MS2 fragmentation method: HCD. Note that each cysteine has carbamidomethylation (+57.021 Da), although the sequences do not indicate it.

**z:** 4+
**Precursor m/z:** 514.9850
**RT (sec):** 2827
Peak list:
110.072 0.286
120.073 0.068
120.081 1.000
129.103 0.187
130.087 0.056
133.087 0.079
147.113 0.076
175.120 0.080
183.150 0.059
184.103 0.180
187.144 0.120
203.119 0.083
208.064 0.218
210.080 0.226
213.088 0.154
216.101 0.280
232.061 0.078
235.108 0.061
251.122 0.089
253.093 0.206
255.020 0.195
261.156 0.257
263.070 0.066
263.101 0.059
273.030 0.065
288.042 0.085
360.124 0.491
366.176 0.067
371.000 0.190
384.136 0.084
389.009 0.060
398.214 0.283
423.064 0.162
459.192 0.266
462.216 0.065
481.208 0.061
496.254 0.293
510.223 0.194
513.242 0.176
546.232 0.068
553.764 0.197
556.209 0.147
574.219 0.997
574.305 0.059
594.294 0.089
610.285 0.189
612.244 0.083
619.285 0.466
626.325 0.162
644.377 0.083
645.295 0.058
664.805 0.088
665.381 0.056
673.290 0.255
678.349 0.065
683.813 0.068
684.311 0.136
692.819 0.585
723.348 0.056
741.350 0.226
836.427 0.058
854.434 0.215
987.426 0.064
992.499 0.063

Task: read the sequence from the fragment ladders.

Neutral precursor mass: 2055.911 Da, from m/z 514.9850 at charge 4+.

y series | from C-terminus | start H2O + H+ (19.018):
y1 147.113: +128.095 = K
y2 261.156: +114.043 = N
y3 398.214: +137.058 = H
y4 513.242: +115.028 = D
y5 626.325: +113.083 = L/I
y6 741.350: +115.025 = D
y7 854.434: +113.084 = L/I
MH+ minus the last y ion: 1202.48 = residues left unassigned

b fragments, read from the N-terminus, starting with one proton (1.007):
b2 213.088: +212.081 = tentatively D + P, order unknown
b3 360.124: +147.036 = M(+15.99)
b4 459.192: +99.068 = V
b5 574.219: +115.027 = D
b6 673.290: +99.071 = V

From b 673.290, y 854.434 and the neutral mass: 530.20 = residues left unassigned

What the steps support is [212.081 Da]M(ox)VDV[530.20 Da]LDLDHNK; they leave the rest open. I and L are not distinguished.

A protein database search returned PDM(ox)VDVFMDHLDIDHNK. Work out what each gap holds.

Gap 212.081 -> PD (212.080)
Gap 530.20 -> FMDH (530.195)
The peptide's calculated mass is 2055.903 Da.

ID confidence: confident
Annotated peaks:
m/z 110.072: imm. H
m/z 120.081: imm. F
m/z 129.103: y1-H2O
m/z 130.087: y1-NH3
m/z 147.113: y1
m/z 213.088: b2
m/z 253.093: internal DH
m/z 261.156: y2
m/z 263.070: internal DM(ox)
m/z 360.124: b3
m/z 366.176: internal DHL
m/z 384.136: internal MDH
m/z 398.214: y3
m/z 459.192: b4
m/z 462.216: y11^3
m/z 481.208: internal DHLD
m/z 496.254: y8^2
m/z 510.223: b5-CH4SO
m/z 513.242: y4
m/z 553.764: y9^2
m/z 556.209: b5-H2O
m/z 574.219: b5
m/z 610.285: y10-H2O^2
m/z 619.285: y10^2
m/z 626.325: y5
m/z 645.295: a6
m/z 673.290: b6
m/z 683.813: y11-H2O^2
m/z 684.311: y11-NH3^2
m/z 692.819: y11^2
m/z 723.348: y6-H2O
m/z 741.350: y6
m/z 836.427: y7-H2O
m/z 854.434: y7